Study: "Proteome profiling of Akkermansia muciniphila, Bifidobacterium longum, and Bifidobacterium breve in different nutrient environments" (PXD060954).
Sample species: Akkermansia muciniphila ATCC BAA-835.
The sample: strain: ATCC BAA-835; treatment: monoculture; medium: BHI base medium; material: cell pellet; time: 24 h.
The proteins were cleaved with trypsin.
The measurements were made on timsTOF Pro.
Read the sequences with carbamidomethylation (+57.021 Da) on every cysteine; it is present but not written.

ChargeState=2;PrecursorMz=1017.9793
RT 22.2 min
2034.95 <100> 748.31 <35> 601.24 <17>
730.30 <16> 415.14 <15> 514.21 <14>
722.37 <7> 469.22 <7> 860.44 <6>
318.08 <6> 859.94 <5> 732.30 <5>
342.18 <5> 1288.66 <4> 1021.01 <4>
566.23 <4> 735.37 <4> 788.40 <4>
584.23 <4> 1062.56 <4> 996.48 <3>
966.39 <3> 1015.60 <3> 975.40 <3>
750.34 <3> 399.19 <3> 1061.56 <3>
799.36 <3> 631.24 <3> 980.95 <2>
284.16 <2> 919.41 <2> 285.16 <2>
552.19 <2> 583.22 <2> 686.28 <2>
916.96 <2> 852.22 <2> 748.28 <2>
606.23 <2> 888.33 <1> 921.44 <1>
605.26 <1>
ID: SDDPVSFPEPELSYDPLK (90%)
Elemental formula: C92H135N19O33 | Theoretical neutral mass: 2033.9470 Da | Share of listed intensity explained: 69% | Bonds covered: 7 of 17 | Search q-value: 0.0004 | Species: Akkermansia muciniphila
Fragment ions:
2034.95 <100>(p) 748.31 <35>(b7) 601.24 <17>(b6)
730.30 <16>(b7-H2O) 415.14 <15>(b4) 514.21 <14>(b5)
722.37 <7>(y6) 469.22 <7>(internal EPEL) 860.44 <6>(?)
318.08 <6>(?) 859.94 <5>(?) 732.30 <5>(?)
342.18 <5>(?) 1288.66 <4>(?) 1021.01 <4>(?)
566.23 <4>(?) 735.37 <4>(?) 788.40 <4>(?)
584.23 <4>(?) 1062.56 <4>(?) 996.48 <3>(?)
966.39 <3>(?) 1015.60 <3>(?) 975.40 <3>(?)
750.34 <3>(?) 399.19 <3>(?) 1061.56 <3>(y9)
799.36 <3>(?) 631.24 <3>(?) 980.95 <2>(?)
284.16 <2>(?) 919.41 <2>(?) 285.16 <2>(?)
552.19 <2>(?) 583.22 <2>(b6-H2O) 686.28 <2>(?)
916.96 <2>(y16²⁺) 852.22 <2>(?) 748.28 <2>(?)
606.23 <2>(?) 888.33 <1>(?) 921.44 <1>(?)
605.26 <1>(?)